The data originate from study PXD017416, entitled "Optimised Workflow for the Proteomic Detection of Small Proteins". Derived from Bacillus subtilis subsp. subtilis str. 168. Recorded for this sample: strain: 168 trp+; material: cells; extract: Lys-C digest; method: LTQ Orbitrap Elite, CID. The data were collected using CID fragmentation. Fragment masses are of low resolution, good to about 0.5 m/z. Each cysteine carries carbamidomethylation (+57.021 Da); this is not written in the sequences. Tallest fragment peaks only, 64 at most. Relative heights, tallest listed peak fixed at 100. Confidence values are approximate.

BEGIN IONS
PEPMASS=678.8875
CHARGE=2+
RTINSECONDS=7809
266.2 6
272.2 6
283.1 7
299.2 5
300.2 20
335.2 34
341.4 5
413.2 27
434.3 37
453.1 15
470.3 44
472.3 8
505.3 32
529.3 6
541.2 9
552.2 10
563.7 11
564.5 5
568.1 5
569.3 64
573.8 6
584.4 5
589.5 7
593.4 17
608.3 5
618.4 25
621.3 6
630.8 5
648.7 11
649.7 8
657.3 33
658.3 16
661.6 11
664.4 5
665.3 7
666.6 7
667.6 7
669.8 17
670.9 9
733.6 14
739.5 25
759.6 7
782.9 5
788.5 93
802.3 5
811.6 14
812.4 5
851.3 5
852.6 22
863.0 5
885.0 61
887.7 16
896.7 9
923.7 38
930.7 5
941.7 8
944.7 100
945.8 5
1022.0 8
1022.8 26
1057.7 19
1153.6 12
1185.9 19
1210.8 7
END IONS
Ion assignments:
272.2  a2
283.1  b2-NH3
300.2  b2
335.2  y3
413.2  b3
434.3  y4
453.1  b4-NH3
470.3  b4
505.3  y5
552.2  b5-NH3
569.3  b5
593.4  y12(2+)
618.4  y6
664.4  b6-H2O
669.8  precursor-H2O(2+)
739.5  b7
788.5  y8
852.6  b8
887.7  y9
923.7  b9
944.7  y10
945.8  y10 isotope
1022.8  b10
1057.7  y11
1185.9  y12
1210.8  b12
Matches:
1. [+43.0058]-QQIGVIGLAVMGK	highly likely
Modifications: carbamylation on the N-terminus
Calculated mass: 1355.7595 Da
Precursor error: +0.7 ppm
Intensity explained: 67%
Backbone bonds with an ion: 10 of 12
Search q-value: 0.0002
Order not fixed by the main ion series: I6-G7, M11-G12